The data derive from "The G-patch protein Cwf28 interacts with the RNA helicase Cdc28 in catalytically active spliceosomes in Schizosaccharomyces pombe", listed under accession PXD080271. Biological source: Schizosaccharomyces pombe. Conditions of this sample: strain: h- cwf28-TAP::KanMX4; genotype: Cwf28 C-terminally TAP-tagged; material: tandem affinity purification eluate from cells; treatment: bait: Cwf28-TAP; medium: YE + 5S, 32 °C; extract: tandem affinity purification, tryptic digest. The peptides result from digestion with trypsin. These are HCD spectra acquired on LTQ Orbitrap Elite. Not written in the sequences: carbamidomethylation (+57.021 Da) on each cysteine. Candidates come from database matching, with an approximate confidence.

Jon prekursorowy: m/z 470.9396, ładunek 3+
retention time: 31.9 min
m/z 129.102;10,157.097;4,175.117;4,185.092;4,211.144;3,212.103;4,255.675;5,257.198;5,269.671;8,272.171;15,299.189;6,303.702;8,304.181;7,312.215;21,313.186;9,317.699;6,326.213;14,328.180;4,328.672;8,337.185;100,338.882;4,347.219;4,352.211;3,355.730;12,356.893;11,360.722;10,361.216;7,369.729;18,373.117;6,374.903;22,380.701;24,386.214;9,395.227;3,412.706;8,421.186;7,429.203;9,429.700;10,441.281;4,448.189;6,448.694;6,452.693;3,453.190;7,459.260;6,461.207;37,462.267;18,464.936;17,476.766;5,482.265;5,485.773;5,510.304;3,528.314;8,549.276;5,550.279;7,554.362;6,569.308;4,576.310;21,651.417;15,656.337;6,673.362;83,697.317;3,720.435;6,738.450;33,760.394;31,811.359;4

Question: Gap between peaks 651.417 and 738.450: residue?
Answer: That is a gap of 87.033, so it matches serine (S) (residue mass 87.032).

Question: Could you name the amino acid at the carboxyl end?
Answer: Arginine [R].

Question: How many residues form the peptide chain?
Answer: The peptide has 13 residues.

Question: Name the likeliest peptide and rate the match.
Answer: KKPSPLSPNSSIR (confidence 99%)

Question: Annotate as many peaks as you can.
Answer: b2^2 129.102; int. PS-28 157.097; y1 175.117; int. PS 185.092; int. PL 211.144; int. PN 212.103; b2 257.198; b5^2 269.671; int. KPS 313.186; b6-17^2 317.699; b6^2 326.213; y6-18^2 328.180; y6-17^2 328.672; y6^2 337.185; b7-18^2 360.722; b7-17^2 361.216; b7^2 369.729; y7^2 380.701; int. PSPL 395.227; b4 441.281; y4 462.267; prec-18^3 464.936; y9-18^2 476.766; y9^2 485.773; y5 576.310; b6 651.417; y6-17 656.337; y6 673.362; b7-18 720.435; b7 738.450; y7 760.394